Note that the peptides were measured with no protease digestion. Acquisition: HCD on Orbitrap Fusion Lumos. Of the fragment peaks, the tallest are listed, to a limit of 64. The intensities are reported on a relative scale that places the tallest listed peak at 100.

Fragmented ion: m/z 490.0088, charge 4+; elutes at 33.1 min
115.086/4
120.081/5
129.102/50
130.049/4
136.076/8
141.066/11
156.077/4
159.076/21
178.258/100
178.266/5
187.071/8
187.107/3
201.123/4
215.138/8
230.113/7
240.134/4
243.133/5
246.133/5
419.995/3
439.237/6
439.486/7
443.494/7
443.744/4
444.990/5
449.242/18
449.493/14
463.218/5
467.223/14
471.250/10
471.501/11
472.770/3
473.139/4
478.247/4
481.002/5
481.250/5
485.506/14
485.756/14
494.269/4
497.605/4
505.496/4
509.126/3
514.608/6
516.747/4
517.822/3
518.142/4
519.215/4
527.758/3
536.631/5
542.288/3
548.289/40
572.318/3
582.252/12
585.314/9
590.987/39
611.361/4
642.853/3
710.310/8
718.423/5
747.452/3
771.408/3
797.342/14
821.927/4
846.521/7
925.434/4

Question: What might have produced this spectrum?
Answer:
- GEKTFRTLVKSQDERY (99%)

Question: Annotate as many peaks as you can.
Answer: {"467.223": "y3 +ERY", "582.252": "y4 +D", "710.310": "y5 +Q", "797.342": "y6 +S", "925.434": "y7 +K", "463.218": "y7^2", "771.408": "y12^2", "514.608": "y12^3", "821.927": "y13^2 +T", "548.289": "y13^3", "590.987": "y14^3 +K", "443.494": "y14^4", "187.071": "b2 +GE", "497.605": "b13^3", "159.076": "a2", "485.506": "p-H2O^4", "485.756": "p-NH3^4", "120.081": "Imm-F", "136.076": "Imm-Y", "443.744": "y14^4 isotope"}